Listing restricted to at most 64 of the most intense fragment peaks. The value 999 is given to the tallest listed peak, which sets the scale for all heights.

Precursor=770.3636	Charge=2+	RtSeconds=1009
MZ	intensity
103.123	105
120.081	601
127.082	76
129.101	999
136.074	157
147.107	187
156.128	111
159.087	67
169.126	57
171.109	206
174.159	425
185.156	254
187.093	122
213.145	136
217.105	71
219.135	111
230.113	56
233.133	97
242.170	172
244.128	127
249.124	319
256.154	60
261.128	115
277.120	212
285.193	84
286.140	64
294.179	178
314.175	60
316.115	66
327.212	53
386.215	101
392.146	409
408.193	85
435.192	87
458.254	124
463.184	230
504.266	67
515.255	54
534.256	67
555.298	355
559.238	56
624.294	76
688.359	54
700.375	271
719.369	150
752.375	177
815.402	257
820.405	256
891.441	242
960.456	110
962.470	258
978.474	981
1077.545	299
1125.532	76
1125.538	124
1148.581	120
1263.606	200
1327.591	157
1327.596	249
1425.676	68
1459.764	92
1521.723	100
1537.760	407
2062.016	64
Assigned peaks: imm(F) = 120.081, y1-18 = 129.101, a2 = 249.124, b2 = 277.120, internal-DAV = 286.140, internal-EDA = 316.115, b3 = 392.146, b4 = 463.184, y4 = 504.266, y7 = 820.405, y8 = 891.441, y9-18 = 960.456, y9 = 978.474, y10 = 1077.545, y11 = 1148.581, y12 = 1263.606
Possible sequences:
- FEDAVSATSQDEIK, secure
PTMs: none
Elemental formula: C65H102N16O27
Theoretical neutral mass: 1538.7100 Da
Matched intensity: 44%
Bond coverage: 7 of 13
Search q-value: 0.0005

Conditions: Enzymatic digestion was performed using trypsin.